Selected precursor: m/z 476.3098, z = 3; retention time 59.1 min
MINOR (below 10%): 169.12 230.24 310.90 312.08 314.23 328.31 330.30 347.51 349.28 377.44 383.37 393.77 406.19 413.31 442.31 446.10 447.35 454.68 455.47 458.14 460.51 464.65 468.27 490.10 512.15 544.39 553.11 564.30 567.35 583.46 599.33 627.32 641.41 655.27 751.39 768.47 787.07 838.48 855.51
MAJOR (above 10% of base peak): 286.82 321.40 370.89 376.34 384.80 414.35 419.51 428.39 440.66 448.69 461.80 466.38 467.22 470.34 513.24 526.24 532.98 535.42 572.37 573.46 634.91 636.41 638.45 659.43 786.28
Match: [TMT6plex]-RPTALSPVK[TMT6plex] - 0.98
Elemental formula: C59[13C]8H117N15[15N]2O16
Mass error: +0.2 ppm
Share of listed intensity explained: 46%
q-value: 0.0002
Protein: DNA-directed RNA polymerase subunit (PAPYR_1390, A0ABQ8USU9)
Organism: Paratrimastix pyriformis
Measured neutral mass: 1425.908 Da
Fragment matches: y3^2 at 286.82, y4-H2O^2 at 321.40, b4^2 at 328.31, y4^2 at 330.30, y1 at 376.34, y1+i at 377.44, b5^2 at 384.80, b6-H2O^2 at 419.51, b6^2 at 428.39, b2-NH3 at 466.38, precursor-H2O^3 at 470.34, b8^2 at 526.24, b3-NH3 at 567.35, y3 at 572.37, y3+i at 573.46, b4 at 655.27, y4 at 659.43, b5 at 768.47, b6 at 855.51

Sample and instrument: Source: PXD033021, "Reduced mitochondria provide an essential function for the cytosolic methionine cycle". The specimen is from Paratrimastix pyriformis. Recorded for this sample: material: cells; tmt channels: differential centrifugation subcellular fractions (LOPIT). The enzyme used for digestion was trypsin. Mass spectrometer Orbitrap Fusion, fragmentation CID. Expect fragment mass errors of up to 0.5 m/z.